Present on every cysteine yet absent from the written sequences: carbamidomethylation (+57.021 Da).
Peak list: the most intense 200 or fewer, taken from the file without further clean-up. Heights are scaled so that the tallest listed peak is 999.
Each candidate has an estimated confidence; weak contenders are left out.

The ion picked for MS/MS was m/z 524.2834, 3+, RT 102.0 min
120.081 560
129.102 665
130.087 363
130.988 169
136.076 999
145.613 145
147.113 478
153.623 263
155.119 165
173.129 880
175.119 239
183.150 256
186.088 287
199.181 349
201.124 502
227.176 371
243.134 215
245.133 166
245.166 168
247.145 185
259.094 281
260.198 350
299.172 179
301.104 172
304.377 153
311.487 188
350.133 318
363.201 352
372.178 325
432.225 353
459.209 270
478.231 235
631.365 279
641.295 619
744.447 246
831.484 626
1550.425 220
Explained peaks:
129.102 y1-H2O+
130.087 y1-NH3+
136.076 immonium Y
147.113 y1+
260.198 y2+
350.133 int. YAD
363.201 b3+
372.178 int. LEE
459.209 int. SLEE
478.231 b4+
631.365 y5+
641.295 b5+
744.447 y6+
831.484 y7+
Top candidate: KYADYVSLEELLK - 0.99
Modified residues: none | Formula: C73H115N15O23 | Error: -0.4 ppm | Matched intensity: 49% | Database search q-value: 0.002 | Precursor neutral mass: 1569.828 Da | Stretches of unproven order: K1-A3, E9-L11

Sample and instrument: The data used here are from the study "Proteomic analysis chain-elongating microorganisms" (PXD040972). The sample: organism: Clostridium kluyveri-dominated enrichment culture; material: cell pellet; medium: mineral medium. Protease for the digest: trypsin. Spectra were recorded on Q Exactive using HCD fragmentation.